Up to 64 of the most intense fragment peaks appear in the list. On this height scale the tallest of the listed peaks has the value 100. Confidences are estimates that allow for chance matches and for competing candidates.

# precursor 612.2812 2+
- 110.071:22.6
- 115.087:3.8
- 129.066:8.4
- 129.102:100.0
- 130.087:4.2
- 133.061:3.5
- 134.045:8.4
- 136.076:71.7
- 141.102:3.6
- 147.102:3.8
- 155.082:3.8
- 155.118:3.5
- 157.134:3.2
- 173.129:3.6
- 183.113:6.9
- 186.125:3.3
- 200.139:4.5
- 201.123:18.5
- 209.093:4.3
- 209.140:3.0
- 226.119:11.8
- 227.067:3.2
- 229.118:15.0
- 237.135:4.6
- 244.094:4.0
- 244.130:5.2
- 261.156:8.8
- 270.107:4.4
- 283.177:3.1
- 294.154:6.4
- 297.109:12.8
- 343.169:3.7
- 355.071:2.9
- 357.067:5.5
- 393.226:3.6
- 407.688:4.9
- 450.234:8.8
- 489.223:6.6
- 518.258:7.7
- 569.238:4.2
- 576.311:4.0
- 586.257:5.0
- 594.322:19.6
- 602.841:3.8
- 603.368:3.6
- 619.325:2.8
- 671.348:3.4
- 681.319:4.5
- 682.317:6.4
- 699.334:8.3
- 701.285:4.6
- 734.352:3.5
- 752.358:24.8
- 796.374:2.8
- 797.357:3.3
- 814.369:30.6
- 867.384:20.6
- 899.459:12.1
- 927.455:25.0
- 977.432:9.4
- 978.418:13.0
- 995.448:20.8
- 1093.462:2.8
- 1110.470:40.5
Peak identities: 136.076 is immonium Y; 1110.470 is y_9; 814.369 is b_7; 927.455 is b_8; 752.358 is y_6; 995.448 is y_8; 867.384 is y_7; 201.123 is a_2; 229.118 is b_2; 978.418 is y_8-NH3; 297.109 is y_2; 899.459 is a_8; 977.432 is y_8-H2O; 134.045 is y_1; 489.223 is y_8-H2O 2+; 682.317 is b_6-NH3; 407.688 is b_7 2+; 681.319 is y_5; 244.094 is internal-DQ; 734.352 is y_6-H2O
Potential peptides:
- IDQDARDLYD (99%)
Modifications: none
Chemical formula: C51H78N14O21
Calculated monoisotopic mass: 1222.5466 Da
Precursor mass error: +1.0 ppm
Source protein: Annexin A2 (ANXA2, P07355)
Residues: 191-200
Organism: Homo sapiens
Measured neutral mass: 1222.548 Da

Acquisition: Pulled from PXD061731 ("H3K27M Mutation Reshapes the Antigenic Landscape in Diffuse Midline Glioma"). The sample originates from Homo sapiens. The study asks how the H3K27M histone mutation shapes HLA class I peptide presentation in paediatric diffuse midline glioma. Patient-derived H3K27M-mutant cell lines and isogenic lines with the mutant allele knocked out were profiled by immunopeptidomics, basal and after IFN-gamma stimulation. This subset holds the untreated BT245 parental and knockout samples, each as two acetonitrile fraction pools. Recorded for this sample: strain: BT245; material: cells; genotype: H3K27M knockout (mutant H3F3A allele disrupted); health: diffuse midline glioma, H3K27-altered; treatment: untreated; medium: tumour stem medium; extract: HLA class I immunoprecipitation (W6/32). Measurement was carried out with no protease digestion. Which instrument and fragmentation? Orbitrap Exploris 480 and HCD.